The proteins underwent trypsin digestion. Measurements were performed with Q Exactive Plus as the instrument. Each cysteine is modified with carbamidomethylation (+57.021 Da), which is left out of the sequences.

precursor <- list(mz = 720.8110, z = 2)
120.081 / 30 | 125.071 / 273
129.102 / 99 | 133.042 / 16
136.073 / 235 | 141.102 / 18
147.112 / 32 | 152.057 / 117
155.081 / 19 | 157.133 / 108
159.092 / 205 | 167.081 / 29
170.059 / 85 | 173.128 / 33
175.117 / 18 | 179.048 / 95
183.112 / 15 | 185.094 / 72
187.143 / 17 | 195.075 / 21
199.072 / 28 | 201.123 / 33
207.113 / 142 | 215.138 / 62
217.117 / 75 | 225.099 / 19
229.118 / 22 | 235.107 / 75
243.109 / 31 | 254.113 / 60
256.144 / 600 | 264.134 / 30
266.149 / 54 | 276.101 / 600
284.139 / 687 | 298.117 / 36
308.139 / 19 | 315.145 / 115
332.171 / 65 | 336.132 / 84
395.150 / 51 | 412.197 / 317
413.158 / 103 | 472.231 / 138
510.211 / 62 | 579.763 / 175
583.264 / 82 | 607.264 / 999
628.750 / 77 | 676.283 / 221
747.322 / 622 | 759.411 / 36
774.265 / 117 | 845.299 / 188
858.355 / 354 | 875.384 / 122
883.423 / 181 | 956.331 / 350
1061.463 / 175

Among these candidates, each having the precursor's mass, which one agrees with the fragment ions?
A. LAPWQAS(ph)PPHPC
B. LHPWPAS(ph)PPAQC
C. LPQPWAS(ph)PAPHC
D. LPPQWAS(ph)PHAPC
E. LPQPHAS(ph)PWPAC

A, LAPWQAS(ph)PPHPC.

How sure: 99%
Assigned peaks:
179.048: y1
276.101: y2
413.158: y3
510.211: y4
607.264: y5
774.265: y6
845.299: y7
628.750: y10++
583.264: b10++
395.150: y3-H2O
676.283: y6-H3PO4
747.322: y7-H3PO4
875.384: y8-H3PO4
956.331: y8-NH3
1061.463: y9-H3PO4
579.763: y10-H3PO4++
157.133: a2
256.144: internal-PW-CO
284.139: internal-PW
315.145: internal-WQ
332.171: internal-PPH
412.197: internal-PWQ
133.042: immonium C(cam)
159.092: immonium W